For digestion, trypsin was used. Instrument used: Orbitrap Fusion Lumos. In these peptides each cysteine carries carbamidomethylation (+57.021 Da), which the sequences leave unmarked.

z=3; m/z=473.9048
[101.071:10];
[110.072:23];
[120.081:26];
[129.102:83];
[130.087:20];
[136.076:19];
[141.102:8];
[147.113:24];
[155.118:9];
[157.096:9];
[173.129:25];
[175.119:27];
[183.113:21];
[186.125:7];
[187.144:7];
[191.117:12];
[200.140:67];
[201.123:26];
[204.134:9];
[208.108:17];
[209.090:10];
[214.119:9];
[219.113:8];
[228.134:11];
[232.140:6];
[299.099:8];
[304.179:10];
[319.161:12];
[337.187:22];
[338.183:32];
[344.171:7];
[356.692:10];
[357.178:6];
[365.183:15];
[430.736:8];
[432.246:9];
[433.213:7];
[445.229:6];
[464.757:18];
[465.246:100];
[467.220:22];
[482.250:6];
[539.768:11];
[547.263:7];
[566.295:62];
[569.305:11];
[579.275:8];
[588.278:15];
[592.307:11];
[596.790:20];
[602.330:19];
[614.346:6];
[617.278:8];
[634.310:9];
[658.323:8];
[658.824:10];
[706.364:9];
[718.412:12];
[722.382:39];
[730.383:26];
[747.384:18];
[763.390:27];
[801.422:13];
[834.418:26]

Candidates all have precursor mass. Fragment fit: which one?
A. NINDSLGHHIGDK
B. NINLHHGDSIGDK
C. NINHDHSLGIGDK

A. The counts of b and y ions that match are 10 for A, 7 for B and 6 for C.

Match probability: 99%
Peak labels: imm H at 110.072, y1-H2O at 129.102, y1-NH3 at 130.087, y1 at 147.113, a2 at 200.140, b2 at 228.134, y3 at 319.161, y4 at 432.246, internal LGHH at 445.229, y9^2 at 482.250, y10^2 at 539.768, y5 at 569.305, y11-NH3^2 at 588.278, y11^2 at 596.790, y6 at 706.364, y7 at 763.390